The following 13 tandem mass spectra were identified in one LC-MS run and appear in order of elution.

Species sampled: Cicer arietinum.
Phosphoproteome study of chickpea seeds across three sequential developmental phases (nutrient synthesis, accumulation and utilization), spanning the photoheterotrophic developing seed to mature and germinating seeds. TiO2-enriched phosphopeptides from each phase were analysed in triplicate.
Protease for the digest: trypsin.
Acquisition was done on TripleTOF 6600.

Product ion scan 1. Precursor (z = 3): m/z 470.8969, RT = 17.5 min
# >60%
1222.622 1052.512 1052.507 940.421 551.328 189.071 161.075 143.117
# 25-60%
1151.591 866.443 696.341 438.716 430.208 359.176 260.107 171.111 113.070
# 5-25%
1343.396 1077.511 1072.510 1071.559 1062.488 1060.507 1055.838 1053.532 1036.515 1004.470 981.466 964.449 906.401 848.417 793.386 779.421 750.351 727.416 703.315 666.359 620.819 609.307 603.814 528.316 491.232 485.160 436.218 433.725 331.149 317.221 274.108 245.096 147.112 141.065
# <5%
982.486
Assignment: GMAVADSNNPHGLK 0.99
Explained peaks:
147.112 → y1
161.075 → a2
189.071 → b2
260.107 → b3
317.221 → y3
359.176 → b4
430.208 → b5
433.725 → y8++
491.232 → y9++
551.328 → y5
779.421 → y7
866.443 → y8
964.449 → y9-NH3
981.466 → y9
1052.512 → y10
1151.591 → y11
1222.622 → y12

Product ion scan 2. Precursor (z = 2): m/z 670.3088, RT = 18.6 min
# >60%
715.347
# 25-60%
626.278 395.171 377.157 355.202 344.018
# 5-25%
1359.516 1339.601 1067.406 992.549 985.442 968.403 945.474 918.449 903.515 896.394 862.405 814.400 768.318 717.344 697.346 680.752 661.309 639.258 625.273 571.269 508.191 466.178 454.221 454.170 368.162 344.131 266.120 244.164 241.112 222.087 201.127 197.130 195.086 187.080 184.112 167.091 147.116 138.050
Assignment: EAGHMVPMDQPK 0.90
Explained peaks:
167.091 → int. GH-CO
195.086 → int. GH
197.130 → int. VP
244.164 → y2
355.202 → y3-NH3
377.157 → b4-H2O
395.171 → b4
508.191 → b5-H2O
625.273 → b6
661.309 → p-H2O++
697.346 → y6-H2O
715.347 → y6
814.400 → y7
968.403 → b9

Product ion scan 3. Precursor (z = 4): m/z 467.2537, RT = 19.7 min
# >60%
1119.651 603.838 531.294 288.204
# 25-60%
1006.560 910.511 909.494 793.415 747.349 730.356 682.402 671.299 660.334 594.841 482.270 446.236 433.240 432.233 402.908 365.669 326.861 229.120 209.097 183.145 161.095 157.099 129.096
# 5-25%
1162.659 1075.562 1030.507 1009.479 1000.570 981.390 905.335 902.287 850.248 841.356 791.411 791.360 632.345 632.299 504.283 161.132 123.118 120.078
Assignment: VEKPKPETPISENEIR 0.90
Explained peaks:
229.120 → b2
288.204 → y2
365.669 → y6-NH3++
531.294 → y4
594.841 → b11-H2O++
603.838 → b11++
660.334 → y5
747.349 → y6
909.494 → b8
1006.560 → b9
1119.651 → b10

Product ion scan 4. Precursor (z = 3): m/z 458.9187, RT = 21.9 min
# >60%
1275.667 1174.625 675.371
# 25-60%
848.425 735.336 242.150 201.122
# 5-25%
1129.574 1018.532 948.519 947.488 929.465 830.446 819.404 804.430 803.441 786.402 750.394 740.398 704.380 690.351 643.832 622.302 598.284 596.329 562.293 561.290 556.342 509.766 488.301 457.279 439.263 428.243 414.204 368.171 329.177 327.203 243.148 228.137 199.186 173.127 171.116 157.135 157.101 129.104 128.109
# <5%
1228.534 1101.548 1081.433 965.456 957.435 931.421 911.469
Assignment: VTGVAVLHYSNSK 0.99
Explained peaks:
173.127 → a2
201.122 → b2
327.203 → int. GVAV
368.171 → y6++
428.243 → b5
509.766 → y9++
562.293 → b11-H2O++
598.284 → y5
735.336 → y6
848.425 → y7
947.488 → y8
1018.532 → y9
1174.625 → y11
1275.667 → y12

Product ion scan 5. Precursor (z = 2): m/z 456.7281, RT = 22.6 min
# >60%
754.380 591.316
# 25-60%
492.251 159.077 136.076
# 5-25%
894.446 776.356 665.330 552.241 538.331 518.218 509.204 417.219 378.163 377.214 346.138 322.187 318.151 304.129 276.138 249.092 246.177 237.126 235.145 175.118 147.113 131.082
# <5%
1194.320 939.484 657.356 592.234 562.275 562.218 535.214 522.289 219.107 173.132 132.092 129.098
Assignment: GTYVDMVK 0.99
Explained peaks:
131.082 → a2
136.076 → Imm-Y
147.113 → y1
159.077 → b2
246.177 → y2
304.129 → b3-H2O
377.214 → y3
378.163 → int. YVD
492.251 → y4
509.204 → int. YVDM
518.218 → b5-H2O
591.316 → y5
754.380 → y6

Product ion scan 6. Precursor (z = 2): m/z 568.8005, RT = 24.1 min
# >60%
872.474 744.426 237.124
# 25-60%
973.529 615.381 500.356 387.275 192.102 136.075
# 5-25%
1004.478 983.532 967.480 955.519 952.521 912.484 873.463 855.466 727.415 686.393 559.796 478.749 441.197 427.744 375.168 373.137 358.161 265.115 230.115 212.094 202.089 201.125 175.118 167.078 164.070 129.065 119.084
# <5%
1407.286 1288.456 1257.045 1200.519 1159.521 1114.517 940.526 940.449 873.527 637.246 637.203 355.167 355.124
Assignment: YTQEDIVLR 0.99
Explained peaks:
136.075 → Imm-Y
175.118 → y1
230.115 → int. TQ
237.124 → a2
265.115 → b2
355.124 → int. QED-H2O
358.161 → int. EDI
373.137 → int. QED
375.168 → b3-H2O
387.275 → y3
427.744 → y7-H2O++
478.749 → y8-NH3++
500.356 → y4
559.796 → p-H2O++
615.381 → y5
637.246 → b5
744.426 → y6
855.466 → y7-NH3
872.474 → y7
955.519 → y8-H2O
973.529 → y8

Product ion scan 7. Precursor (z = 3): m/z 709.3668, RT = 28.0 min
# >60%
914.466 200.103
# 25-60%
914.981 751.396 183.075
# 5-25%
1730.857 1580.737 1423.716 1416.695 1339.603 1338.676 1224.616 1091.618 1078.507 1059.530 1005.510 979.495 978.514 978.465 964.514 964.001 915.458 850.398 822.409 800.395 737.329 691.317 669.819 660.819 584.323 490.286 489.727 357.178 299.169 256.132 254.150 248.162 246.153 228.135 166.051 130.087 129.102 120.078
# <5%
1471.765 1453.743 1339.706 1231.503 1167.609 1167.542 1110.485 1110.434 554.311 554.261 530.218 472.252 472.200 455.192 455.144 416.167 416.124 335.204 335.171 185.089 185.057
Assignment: AQVPGTTQDHLQVFNIETK 0.99
Explained peaks:
120.078 → Imm-F
129.102 → y1-H2O
130.087 → y1-NH3
183.075 → b2-NH3
200.103 → b2
228.135 → int. QV
248.162 → y2
254.150 → int. VPG
299.169 → b3
357.178 → int. NIE
490.286 → y4
751.396 → y6
914.466 → y16++
964.001 → y17++
978.514 → y8
1091.618 → y9
1453.743 → y12-H2O
1471.765 → y12
1730.857 → y15

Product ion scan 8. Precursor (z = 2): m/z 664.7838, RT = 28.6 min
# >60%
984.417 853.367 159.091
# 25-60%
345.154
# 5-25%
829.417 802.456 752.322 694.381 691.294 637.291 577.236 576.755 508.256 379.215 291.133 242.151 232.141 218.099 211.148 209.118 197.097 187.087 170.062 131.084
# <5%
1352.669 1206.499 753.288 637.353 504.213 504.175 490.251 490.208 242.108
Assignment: SAWMTDEEFGR 0.99
Explained peaks:
159.091 → Imm-W
232.141 → y2
345.154 → b3
379.215 → y3
508.256 → y4
577.236 → b5
637.291 → y5
752.322 → y6
853.367 → y7
984.417 → y8

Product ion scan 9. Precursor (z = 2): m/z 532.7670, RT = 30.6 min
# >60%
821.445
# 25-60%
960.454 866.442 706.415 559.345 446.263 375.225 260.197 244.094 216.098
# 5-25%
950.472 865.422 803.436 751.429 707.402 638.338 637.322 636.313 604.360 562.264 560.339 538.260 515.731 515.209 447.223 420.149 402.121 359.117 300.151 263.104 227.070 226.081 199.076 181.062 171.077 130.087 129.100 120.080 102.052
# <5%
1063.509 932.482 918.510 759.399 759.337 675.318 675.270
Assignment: NEDFLADLK 0.99
Explained peaks:
120.080 → Imm-F
130.087 → y1-NH3
216.098 → a2
226.081 → b2-H2O
227.070 → b2-NH3
244.094 → b2
260.197 → y2
263.104 → int. DF
359.117 → b3
375.225 → y3
446.263 → y4
447.223 → int. DFLA
559.345 → y5
706.415 → y6
803.436 → y7-H2O
821.445 → y7
932.482 → y8-H2O
950.472 → y8

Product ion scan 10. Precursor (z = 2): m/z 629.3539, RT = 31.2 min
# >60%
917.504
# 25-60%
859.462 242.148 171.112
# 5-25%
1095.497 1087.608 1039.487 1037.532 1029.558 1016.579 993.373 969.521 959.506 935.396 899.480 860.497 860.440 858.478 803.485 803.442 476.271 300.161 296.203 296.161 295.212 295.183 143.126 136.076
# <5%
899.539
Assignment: GLAVGGVDLLSEK 0.90
Explained peaks:
171.112 → b2
242.148 → b3
476.271 → y4
803.442 → y7
899.480 → y9-H2O
917.504 → y9
1016.579 → y10
1087.608 → y11

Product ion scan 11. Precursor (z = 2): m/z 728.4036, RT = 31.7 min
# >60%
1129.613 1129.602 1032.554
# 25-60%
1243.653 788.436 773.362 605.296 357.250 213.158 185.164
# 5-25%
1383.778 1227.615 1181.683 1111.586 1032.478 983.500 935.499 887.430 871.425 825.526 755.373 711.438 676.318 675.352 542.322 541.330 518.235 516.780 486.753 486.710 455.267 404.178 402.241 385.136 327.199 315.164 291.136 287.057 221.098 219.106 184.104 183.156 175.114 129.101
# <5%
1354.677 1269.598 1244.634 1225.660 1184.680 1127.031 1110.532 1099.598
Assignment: LVNPPFLC(+57.02)SAPIK 0.99
Explained peaks:
129.101 → y1-H2O
185.164 → a2
213.158 → b2
327.199 → b3
357.250 → y3
455.267 → int. PPFL
516.780 → y9++
675.352 → y6
788.436 → y7
935.499 → y8
1032.554 → y9
1111.586 → y10-H2O
1129.602 → y10
1225.660 → y11-H2O
1243.653 → y11

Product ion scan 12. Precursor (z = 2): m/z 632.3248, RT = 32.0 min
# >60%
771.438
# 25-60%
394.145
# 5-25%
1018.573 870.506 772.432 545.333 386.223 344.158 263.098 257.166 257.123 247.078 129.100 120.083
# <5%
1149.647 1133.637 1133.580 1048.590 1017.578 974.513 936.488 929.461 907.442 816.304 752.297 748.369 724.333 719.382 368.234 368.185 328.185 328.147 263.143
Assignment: MDFVPEVSAIR 0.90
Explained peaks:
120.083 → Imm-F
247.078 → b2
386.223 → y7++
394.145 → b3
771.438 → y7
870.506 → y8
1017.578 → y9

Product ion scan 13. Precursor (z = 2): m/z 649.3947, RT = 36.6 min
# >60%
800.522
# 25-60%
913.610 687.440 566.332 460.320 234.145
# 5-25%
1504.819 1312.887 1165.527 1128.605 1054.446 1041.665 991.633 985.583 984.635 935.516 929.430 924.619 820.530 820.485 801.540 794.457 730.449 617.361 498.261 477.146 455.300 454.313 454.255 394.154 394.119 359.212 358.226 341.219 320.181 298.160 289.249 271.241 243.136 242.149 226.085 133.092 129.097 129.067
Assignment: AGQGALLLNILSK 0.99
Explained peaks:
129.067 → b2
234.145 → y2
242.149 → int. GAL
341.219 → int. LLN
460.320 → y4
498.261 → b6
687.440 → y6
800.522 → y7
913.610 → y8
984.635 → y9
1041.665 → y10